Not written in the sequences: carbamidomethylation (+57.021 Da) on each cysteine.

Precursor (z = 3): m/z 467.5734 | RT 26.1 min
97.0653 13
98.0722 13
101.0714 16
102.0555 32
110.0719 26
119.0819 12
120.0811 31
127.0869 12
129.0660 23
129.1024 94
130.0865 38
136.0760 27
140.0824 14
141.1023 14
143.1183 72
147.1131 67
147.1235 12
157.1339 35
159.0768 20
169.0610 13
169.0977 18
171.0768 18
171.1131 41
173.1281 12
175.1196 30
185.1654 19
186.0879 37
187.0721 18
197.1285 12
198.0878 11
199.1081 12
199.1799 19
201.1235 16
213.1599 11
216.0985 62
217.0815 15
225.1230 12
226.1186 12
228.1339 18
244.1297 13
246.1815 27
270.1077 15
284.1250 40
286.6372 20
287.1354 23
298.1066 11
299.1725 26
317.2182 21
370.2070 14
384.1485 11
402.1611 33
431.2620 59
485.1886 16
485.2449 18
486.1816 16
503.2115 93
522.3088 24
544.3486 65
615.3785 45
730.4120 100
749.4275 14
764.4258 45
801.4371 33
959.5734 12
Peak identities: 147.1131 = y1 +K, 246.1815 = y2 +V, 317.2182 = y3 +A, 431.2620 = y4 +N, 544.3486 = y5 +L, 615.3785 = y6 +A, 730.4120 = y7 +D, 801.4371 = y8 +A, 216.0985 = b2 +TN, 287.1354 = b3 +A, 402.1611 = b4 +D, 503.2115 = b5 +T, 129.1024 = y1-H2O, 130.0865 = y1-NH3, 198.0878 = b2-H2O, 270.1077 = b3-NH3, 384.1485 = b4-H2O, 486.1816 = b5-NH3, 141.1023 = internal PA-CO, 143.1183 = internal AV-CO, 159.0768 = internal AD-CO, 169.0977 = internal PA, 171.1131 = internal AV, 186.0879 = internal NA, 187.0721 = internal AD, 199.1081 = internal TP, 217.0815 = internal DT, 228.1339 = internal LN, 284.1250 = internal PAD, 299.1725 = internal ALN, 370.2070 = internal ALNA
Candidate sequences: {"TNADTPADALNAVK": 0.99}
PTMs: none
Calculated monoisotopic mass: 1399.6943 Da
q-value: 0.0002
Species: Anaerostipes caccae
Neutral mass: 1399.698 Da

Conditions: Species in the dataset: Anaerostipes caccae and Pseudoramibacter alactolyticus. Conditions of this sample: material: cells; time: mid-exponential phase. The protease used was trypsin. Acquisition details: instrument Q Exactive, fragmentation HCD.